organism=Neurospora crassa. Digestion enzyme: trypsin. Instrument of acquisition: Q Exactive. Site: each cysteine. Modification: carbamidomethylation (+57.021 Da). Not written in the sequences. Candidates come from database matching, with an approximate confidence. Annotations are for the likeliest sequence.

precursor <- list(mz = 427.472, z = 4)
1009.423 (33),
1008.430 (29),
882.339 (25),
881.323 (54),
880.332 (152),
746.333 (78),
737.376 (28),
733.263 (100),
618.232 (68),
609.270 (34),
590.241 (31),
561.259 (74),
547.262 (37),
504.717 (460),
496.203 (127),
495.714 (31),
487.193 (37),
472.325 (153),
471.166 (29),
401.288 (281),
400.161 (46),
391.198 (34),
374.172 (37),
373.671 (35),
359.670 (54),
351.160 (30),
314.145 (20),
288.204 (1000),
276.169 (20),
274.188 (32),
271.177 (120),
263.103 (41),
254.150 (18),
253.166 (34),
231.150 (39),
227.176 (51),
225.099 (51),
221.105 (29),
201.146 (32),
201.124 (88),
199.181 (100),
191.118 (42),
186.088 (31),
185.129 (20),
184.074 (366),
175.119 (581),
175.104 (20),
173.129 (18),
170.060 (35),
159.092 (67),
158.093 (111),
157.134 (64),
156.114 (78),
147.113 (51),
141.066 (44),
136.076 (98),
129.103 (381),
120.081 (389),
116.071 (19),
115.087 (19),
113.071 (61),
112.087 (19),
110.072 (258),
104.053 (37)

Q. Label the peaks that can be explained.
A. 104.053 Imm-M, 110.072 Imm-H, 112.087 Imm-R-NH3, 120.081 Imm-F, 157.134 internal-AI-CO, 158.093 y1-NH3, 175.119 y1, 185.129 internal-AI, 186.088 internal-NA, 199.181 internal-II-CO, 201.146 y3(2+), 225.099 internal-SH, 227.176 internal-II, 263.103 internal-FD, 271.177 y2-NH3, 276.169 b2, 288.204 y2, 373.671 b6(2+), 374.172 b3-NH3, 391.198 b3, 400.161 internal-HFD, 401.288 y3, 471.166 internal-DMSH, 472.325 y4, 487.193 internal-SHFD, 495.714 b8-H2O(2+), 496.203 b8-NH3(2+), 504.717 b8(2+), 561.259 b9(2+), 609.270 b5, 746.333 b6, 1008.430 b8

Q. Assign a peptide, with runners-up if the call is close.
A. KFDMSHFDLNAIIR (prob. 99%)

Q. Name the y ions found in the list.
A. y1, y2, y3 and y4.

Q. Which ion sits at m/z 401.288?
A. m/z 401.288 corresponds to y3, i.e. the last 3 residues (IIR), charge 1+.